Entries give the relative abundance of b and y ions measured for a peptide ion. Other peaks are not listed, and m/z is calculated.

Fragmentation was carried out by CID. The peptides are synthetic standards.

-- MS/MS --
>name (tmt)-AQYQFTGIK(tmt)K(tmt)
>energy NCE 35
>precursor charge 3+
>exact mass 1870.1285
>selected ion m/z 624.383
No., m/z, rel_int, ion
1, 188.642, 25, y1^2+
2, 301.207, 333, b1
3, 367.270, 235, y2^2+
4, 376.276, 605, y1
5, 423.812, 198, y3^2+
6, 429.266, 506, b2
7, 452.323, 629, y4^2+
8, 502.847, 383, y5^2+
9, 576.381, 642, y6^2+
10, 592.329, 407, b3
11, 640.411, 222, y7^2+
12, 720.388, 494, b4
13, 721.942, 753, y8^2+
14, 733.534, 370, y2
15, 748.437, 716, b9^2+
16, 785.971, 1000, y9^2+
17, 846.618, 86, y3
18, 867.456, 247, b5
19, 903.639, 358, y4
20, 968.504, 185, b6
21, 1004.687, 210, y5
22, 1025.525, 148, b7
23, 1138.609, 136, b8
24, 1151.755, 148, y6
25, 1279.814, 37, y7
26, 1442.877, 25, y8

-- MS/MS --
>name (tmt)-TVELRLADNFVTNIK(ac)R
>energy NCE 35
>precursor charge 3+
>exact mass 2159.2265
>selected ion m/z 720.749
No., m/z, rel_int, ion
1, 331.218, 20, b1
2, 345.224, 10, y2
3, 414.761, 40, b5^2+
4, 430.286, 50, b2
5, 458.309, 10, y3
6, 471.303, 30, b6^2+
7, 506.821, 30, b7^2+
8, 559.329, 350, b3
9, 564.335, 1000, b8^2+
10, 572.352, 50, y4
11, 574.807, 10, y9^2+
12, 621.356, 50, b9^2+
13, 672.413, 30, b4
14, 673.399, 100, y5
15, 694.890, 80, b10^2+
16, 744.425, 60, b11^2+
17, 772.468, 60, y6
18, 794.948, 40, b12^2+
19, 801.460, 650, y13^2+
20, 851.970, 130, b13^2+
21, 865.981, 20, y14^2+
22, 908.512, 100, b14^2+
23, 915.515, 40, y15^2+
24, 919.536, 30, y7
25, 993.565, 150, b15^2+
26, 1033.579, 420, y8
27, 1148.606, 20, y9
28, 1219.643, 10, y10
29, 1332.727, 10, y11

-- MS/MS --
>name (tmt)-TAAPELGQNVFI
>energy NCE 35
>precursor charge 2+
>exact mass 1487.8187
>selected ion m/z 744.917
No., m/z, rel_int, ion
1, 279.170, 364, y2
2, 402.255, 182, b2
3, 473.292, 1000, b3
4, 492.282, 91, y4
5, 677.362, 273, y6
6, 699.387, 546, b5
7, 790.446, 364, y7
8, 812.472, 728, b6
9, 869.493, 91, b7
10, 997.552, 364, b8
11, 1016.541, 819, y9
12, 1087.578, 182, y10
13, 1111.594, 182, b9
14, 1210.663, 1000, b10

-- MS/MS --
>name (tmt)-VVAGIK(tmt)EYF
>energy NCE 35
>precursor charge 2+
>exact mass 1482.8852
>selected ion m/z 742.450
No., m/z, rel_int, ion
1, 329.239, 540, b1
2, 428.307, 360, b2
3, 464.771, 30, y5^2+
4, 499.344, 260, b3
5, 513.857, 90, b6^2+
6, 528.800, 20, y7^2+
7, 556.366, 180, b4
8, 659.910, 1000, b8^2+
9, 669.450, 790, b5
10, 815.450, 170, y4
11, 928.534, 40, y5
12, 985.556, 200, y6
13, 1056.593, 200, y7
14, 1155.661, 220, y8

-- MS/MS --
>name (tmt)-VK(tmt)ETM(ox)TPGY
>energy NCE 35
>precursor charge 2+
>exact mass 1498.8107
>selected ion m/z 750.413
No., m/z, rel_int, ion
1, 239.103, 10, y2
2, 329.239, 60, b1
3, 336.155, 340, y3
4, 437.203, 110, y4
5, 458.797, 90, b4^2+
6, 532.315, 240, b5^2+
7, 582.839, 1000, b6^2+
8, 584.238, 10, y5
9, 586.297, 20, y8^2+
10, 631.365, 50, b7^2+
11, 659.876, 520, b8^2+
12, 685.286, 30, y6
13, 686.497, 80, b2
14, 814.329, 20, y7
15, 815.539, 120, b3
16, 916.587, 80, b4
17, 1063.622, 100, b5
18, 1164.670, 310, b6
19, 1171.587, 60, y8

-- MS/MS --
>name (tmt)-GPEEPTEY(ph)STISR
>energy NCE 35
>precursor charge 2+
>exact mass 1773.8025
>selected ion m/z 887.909
No., m/z, rel_int, ion
1, 262.151, 50, y2
2, 287.192, 100, b1
3, 375.235, 50, y3
4, 384.244, 30, b2
5, 468.197, 10, y7^2+
6, 476.283, 50, y4
7, 513.287, 540, b3
8, 563.315, 60, y5
9, 567.247, 30, y9^2+
10, 631.769, 40, y10^2+
11, 642.330, 1000, b4
12, 739.382, 70, b5
13, 744.816, 130, y12^2+
14, 806.344, 490, y6
15, 840.430, 340, b6
16, 935.387, 60, y7
17, 969.473, 270, b7
18, 1036.435, 100, y8
19, 1133.487, 760, y9
20, 1212.502, 40, b8
21, 1262.530, 60, y10
22, 1299.534, 50, b9
23, 1391.573, 20, y11
24, 1400.582, 70, b10
25, 1488.625, 190, y12
26, 1513.666, 80, b11
27, 1600.698, 90, b12

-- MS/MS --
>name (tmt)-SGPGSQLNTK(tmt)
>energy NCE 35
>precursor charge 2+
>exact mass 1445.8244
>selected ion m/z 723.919
No., m/z, rel_int, ion
1, 317.202, 398, b1
2, 374.224, 419, b2
3, 376.276, 667, y1
4, 471.276, 65, b3
5, 477.323, 559, y2
6, 528.298, 237, b4
7, 537.311, 183, y8^2+
8, 565.822, 226, y9^2+
9, 591.366, 979, y3
10, 615.330, 419, b5
11, 704.450, 957, y4
12, 743.389, 699, b6
13, 832.509, 355, y5
14, 856.473, 484, b7
15, 919.541, 269, y6
16, 970.516, 645, b8
17, 976.562, 151, y7
18, 1071.563, 430, b9
19, 1073.615, 839, y8
20, 1130.637, 1000, y9

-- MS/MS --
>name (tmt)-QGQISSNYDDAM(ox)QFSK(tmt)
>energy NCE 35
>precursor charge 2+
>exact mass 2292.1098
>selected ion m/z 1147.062
No., m/z, rel_int, ion
1, 376.276, 222, y1
2, 463.308, 111, y2
3, 543.309, 222, b3
4, 610.376, 111, y3
5, 656.393, 222, b4
6, 738.435, 111, y4
7, 743.425, 111, b5
8, 830.457, 111, b6
9, 944.500, 222, b7
10, 956.507, 667, y6
11, 1071.534, 333, y7
12, 1107.563, 778, b8
13, 1186.561, 111, y8
14, 1222.590, 667, b9
15, 1337.617, 1000, b10
16, 1637.731, 111, y12

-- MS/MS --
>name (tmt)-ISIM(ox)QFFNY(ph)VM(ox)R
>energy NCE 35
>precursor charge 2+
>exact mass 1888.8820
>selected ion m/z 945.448
No., m/z, rel_int, ion
1, 322.154, 50, y2
2, 343.254, 850, b1
3, 421.223, 80, y3
4, 430.286, 690, b2
5, 463.186, 10, y6^2+
6, 543.370, 960, b3
7, 600.749, 200, y8^2+
8, 664.252, 170, y4
9, 674.267, 40, y9^2+
10, 690.406, 560, b4
11, 730.809, 20, y10^2+
12, 774.325, 10, y11^2+
13, 778.295, 380, y5
14, 818.464, 630, b5
15, 925.364, 810, y6
16, 965.533, 510, b6
17, 1072.432, 670, y7
18, 1112.601, 540, b7
19, 1200.491, 50, y8
20, 1226.644, 270, b8
21, 1347.526, 570, y9
22, 1460.610, 190, y10
23, 1469.674, 270, b9
24, 1547.642, 1000, y11
25, 1568.742, 290, b10
26, 1715.778, 260, b11